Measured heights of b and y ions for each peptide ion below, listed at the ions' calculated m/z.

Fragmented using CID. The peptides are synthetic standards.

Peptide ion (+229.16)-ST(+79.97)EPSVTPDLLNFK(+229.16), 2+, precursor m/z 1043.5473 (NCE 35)
317.202: 4 b1;
376.276: 31 y1;
498.216: 9 b2;
523.344: 16 y2;
588.845: 6 y8²⁺;
627.259: 39 b3;
637.387: 18 y3;
638.379: 6 y9²⁺;
681.895: 6 y10²⁺;
724.312: 3 b4;
730.422: 6 y11²⁺;
750.471: 12 y4;
794.943: 9 y12²⁺;
811.344: 8 b5;
863.555: 60 y5;
885.450: 11 y13²⁺;
910.412: 20 b6;
978.582: 16 y6;
1011.460: 61 b7;
1075.635: 57 y7;
1108.512: 7 b8;
1176.683: 49 y8;
1223.539: 16 b9;
1275.751: 12 y9;
1336.624: 5 b10;
1362.783: 4 y10;
1449.708: 4 b11;
1459.836: 100 y11;
1563.750: 5 b12;
1588.878: 38 y12;
1710.819: 8 b13;
1769.892: 1 y13

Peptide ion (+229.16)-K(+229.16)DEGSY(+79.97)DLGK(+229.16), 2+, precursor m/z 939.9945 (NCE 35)
376.276: 6 y1;
433.297: 11 y2;
546.381: 52 y3;
587.428: 14 b1;
661.408: 4 y4;
667.307: 2 b7²⁺;
702.455: 100 b2;
752.360: 1 b9²⁺;
831.498: 21 b3;
888.519: 3 b4;
904.438: 2 y5;
975.551: 2 b5;
991.470: 3 y6;
1048.491: 26 y7;
1177.534: 11 y8;
1218.581: 2 b6;
1292.561: 10 y9;
1333.608: 34 b7;
1446.692: 5 b8;
1503.713: 4 b9

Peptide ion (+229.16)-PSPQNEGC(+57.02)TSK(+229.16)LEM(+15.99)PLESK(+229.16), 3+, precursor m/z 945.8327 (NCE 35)
463.308: 33 y2;
802.487: 100 y5;
822.924: 100 b11²⁺;
879.466: 67 b12²⁺;
882.452: 33 b6;
1017.505: 67 b14²⁺;
1187.095: 33 b17²⁺;
1211.622: 33 y17²⁺

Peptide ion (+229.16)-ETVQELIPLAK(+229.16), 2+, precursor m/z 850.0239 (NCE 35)
359.213: 5 b1;
376.276: 9 y1;
442.313: 1 y6²⁺;
447.313: 10 y2;
460.260: 7 b2;
559.329: 8 b3;
560.397: 4 y3;
657.450: 100 y4;
687.387: 10 b4;
770.534: 18 y5;
816.430: 25 b5;
883.618: 9 y6;
929.514: 47 b6;
1012.660: 7 y7;
1042.598: 61 b7;
1139.651: 1 b8;
1140.719: 8 y8;
1239.787: 3 y9;
1252.735: 3 b9;
1323.772: 3 b10;
1340.835: 4 y10

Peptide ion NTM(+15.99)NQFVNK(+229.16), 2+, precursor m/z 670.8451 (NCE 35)
216.098: 1 b2;
363.133: 5 b3;
376.276: 33 y1;
432.761: 1 y5²⁺;
477.176: 6 b4;
489.782: 3 y6²⁺;
490.319: 100 y2;
563.300: 34 y7²⁺;
589.387: 52 y3;
605.235: 31 b5;
613.824: 23 y8²⁺;
736.456: 51 y4;
752.303: 16 b6;
851.372: 19 b7;
864.514: 10 y5;
965.415: 10 b8;
978.557: 25 y6;
1125.592: 2 y7

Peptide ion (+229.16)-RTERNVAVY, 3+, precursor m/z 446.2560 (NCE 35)
182.081: 42 y1;
193.639: 4 b1²⁺;
244.163: 1 b2²⁺;
281.150: 8 y2;
308.684: 8 b3²⁺;
386.271: 100 b1;
493.291: 14 b6²⁺;
528.809: 95 b7²⁺;
565.298: 27 y5;
578.343: 78 b8²⁺;
616.362: 4 b3;
721.399: 4 y6